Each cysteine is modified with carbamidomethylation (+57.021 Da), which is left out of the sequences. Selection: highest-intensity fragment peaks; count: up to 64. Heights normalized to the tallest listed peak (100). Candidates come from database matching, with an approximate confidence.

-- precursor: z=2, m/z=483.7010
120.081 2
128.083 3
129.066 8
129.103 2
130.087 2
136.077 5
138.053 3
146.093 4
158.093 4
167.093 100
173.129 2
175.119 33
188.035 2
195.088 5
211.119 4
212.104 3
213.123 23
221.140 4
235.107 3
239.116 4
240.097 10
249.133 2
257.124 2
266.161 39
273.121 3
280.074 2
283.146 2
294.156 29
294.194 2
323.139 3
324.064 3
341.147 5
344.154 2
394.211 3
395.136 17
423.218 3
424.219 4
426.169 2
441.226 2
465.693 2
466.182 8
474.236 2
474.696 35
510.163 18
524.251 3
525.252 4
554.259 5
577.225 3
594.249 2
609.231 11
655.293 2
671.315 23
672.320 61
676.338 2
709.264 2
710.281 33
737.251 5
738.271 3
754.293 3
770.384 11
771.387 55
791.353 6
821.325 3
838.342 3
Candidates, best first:
  QQTVDCPP with a sodium ion in place of a proton (+21.982 Da); the site is not settled [very likely]
Source protein: DNA, SC005 (AO090005000386, Q2USK9) | Location: 277-284
Interpreted peaks:
ion	m/z
y2 +PP	213.12
y4 +D(na)C	510.16
y5 +V	609.23
y6 +T	710.28
y7 +Q	838.34
b2 +QQ	257.12
b5 +TVD(na)	594.25
b2-18	239.12
b2-17	240.10
b3-17	341.15
b5-17	577.23
b6-17	737.25
prec-18(2+)	474.70

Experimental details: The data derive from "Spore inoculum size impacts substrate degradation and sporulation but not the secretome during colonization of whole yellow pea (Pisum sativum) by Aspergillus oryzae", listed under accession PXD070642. Species listed for the study: Lathyrus oleraceus and Aspergillus oryzae RIB40. Sample conditions: material: aqueous extract of colonized pea; time: 7 days; medium: whole yellow pea (solid-state fermentation). Protein digestion was performed with trypsin. Acquisition instrument: Orbitrap Exploris 480.